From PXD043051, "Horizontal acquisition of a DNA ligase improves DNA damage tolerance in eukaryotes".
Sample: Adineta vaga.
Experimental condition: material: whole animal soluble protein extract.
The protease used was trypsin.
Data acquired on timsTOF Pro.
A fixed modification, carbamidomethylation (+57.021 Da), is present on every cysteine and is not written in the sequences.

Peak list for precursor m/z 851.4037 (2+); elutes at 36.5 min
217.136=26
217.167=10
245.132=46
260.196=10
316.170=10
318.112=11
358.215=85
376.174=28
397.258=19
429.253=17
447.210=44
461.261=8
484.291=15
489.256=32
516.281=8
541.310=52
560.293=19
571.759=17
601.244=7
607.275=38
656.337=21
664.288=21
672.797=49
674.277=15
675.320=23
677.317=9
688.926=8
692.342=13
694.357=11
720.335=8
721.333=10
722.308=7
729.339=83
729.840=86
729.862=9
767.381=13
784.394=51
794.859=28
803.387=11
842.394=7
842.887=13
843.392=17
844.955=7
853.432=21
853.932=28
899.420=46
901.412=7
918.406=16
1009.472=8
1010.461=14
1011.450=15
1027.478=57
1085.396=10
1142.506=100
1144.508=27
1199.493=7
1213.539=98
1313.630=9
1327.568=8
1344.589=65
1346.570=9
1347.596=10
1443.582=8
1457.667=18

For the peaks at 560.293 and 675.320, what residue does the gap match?
Gap: 115.027 | Match: aspartate (D) | Residue mass: 115.027

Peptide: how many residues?
Number of residues: 15.

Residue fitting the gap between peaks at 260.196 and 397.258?
Gap of 137.062 observed, consistent with residue mass 137.059 for histidine (H).

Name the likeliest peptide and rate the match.
1) LMIMADQDQDGSHIK (firm, 99%)

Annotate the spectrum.
217.14 a2, 245.13 b2, 260.20 y2, 316.17 IMA internal, 318.11 MAD internal, 358.22 b3, 376.17 MIM internal, 397.26 y3, 447.21 MIMA internal, 461.26 a4, 484.29 y4, 489.26 b4, 541.31 y5, 560.29 b5, 571.76 y10++, 607.28 y11++, 656.34 y6, 664.29 y12-NH3++, 672.80 y12++, 675.32 b6, 720.34 y13-H2O++, 729.34 y13++, 729.84 y13++ iso1, 784.39 y7, 794.86 y14++, 803.39 b7, 842.39 p-H2O++, 842.89 p-NH3++, 843.39 p-NH3++ iso1, 899.42 y8, 918.41 b8, 1009.47 y9-H2O, 1010.46 y9-NH3, 1027.48 y9, 1142.51 y10, 1213.54 y11, 1327.57 y12-NH3, 1344.59 y12, 1457.67 y13

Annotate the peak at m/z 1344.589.
For m/z 1344.589, the assignment is y12: the last 12 residues (MADQDQDGSHIK), charge 1+.

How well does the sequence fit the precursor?
From the calculated m/z, 851.4004, an error of +3.9 ppm follows.

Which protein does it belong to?
DNA topoisomerase 2 (EDS130_LOCUS30261, A0A815D7Z0, Adineta ricciae), residues 579 to 593 (other genes whose proteins hold it: 18).

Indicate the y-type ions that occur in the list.
y2, y3, y4, y5, y6, y7, y8, y9, y10, y11, y12, y13 and y14.